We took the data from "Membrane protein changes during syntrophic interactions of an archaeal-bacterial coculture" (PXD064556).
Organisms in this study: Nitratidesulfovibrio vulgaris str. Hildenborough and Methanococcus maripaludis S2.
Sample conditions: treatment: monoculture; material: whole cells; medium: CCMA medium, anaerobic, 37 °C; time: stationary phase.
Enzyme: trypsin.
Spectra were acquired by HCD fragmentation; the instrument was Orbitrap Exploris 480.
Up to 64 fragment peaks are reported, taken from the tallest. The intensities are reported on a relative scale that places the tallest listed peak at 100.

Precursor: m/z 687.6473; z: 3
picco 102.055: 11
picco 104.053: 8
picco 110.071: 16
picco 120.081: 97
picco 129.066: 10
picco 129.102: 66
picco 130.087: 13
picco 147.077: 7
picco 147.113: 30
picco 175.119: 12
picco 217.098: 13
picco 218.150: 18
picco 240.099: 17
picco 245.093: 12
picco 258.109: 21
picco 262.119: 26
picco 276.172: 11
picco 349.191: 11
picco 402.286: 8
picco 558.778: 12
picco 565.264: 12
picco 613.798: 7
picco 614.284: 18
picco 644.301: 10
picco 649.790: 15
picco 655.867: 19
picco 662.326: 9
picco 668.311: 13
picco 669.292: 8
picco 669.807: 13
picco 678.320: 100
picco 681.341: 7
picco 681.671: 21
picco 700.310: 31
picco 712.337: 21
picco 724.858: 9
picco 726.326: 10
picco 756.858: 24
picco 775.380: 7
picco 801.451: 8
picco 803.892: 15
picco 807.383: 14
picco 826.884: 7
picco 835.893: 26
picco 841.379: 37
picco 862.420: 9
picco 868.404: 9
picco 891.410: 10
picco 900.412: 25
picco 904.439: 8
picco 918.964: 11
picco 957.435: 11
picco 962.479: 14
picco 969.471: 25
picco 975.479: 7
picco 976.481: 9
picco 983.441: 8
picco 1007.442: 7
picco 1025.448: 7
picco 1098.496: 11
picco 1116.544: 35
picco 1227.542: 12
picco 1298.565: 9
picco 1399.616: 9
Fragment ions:
- y1, 175.119
- y5, 726.326
- y8, 1098.496
- y9, 1227.542
- y10, 1298.565
- y10^2, 649.790
- y11, 1399.616
- y11^2, 700.310
- y12^2, 756.858
- y13^2, 807.383
- y14^2, 835.893
- y15^2, 900.412
- y16^2, 957.435
- b2, 262.119
- b6, 662.326
- b12^2, 668.311
- y12-CH4SO^2, 724.858
- y13-CH4SO^2, 775.380
- y14-CH4SO^2, 803.892
- y14-H2O^2, 826.884
- y15-H2O^2, 891.410
- b2-NH3, 245.093
- b6-H2O, 644.301
- Imm-E, 102.055
- Imm-M, 104.053
- Imm-F, 120.081
Peptide candidates: {"FNEGTLTAEDEKQM(ox)FER": "99%"}
Mass error: +2.1 ppm; Share of listed intensity explained: 40%; Bonds covered: 11 of 16; Source protein: Formylmethanofuran dehydrogenase subunit E related protein (MMP0965, Q6LYM5); Precursor neutral mass: 2059.920 Da; Order taken from the database: D10-K12, Q13-E16
Likely also present: EQFKEFSEMAK, charge 2, m/z 687.33; its peaks: y1 147.113, y2 218.150, b2 258.109, y3 349.191, y5 565.264, y6 712.337, y7 841.379, y8 969.471, y9 1116.544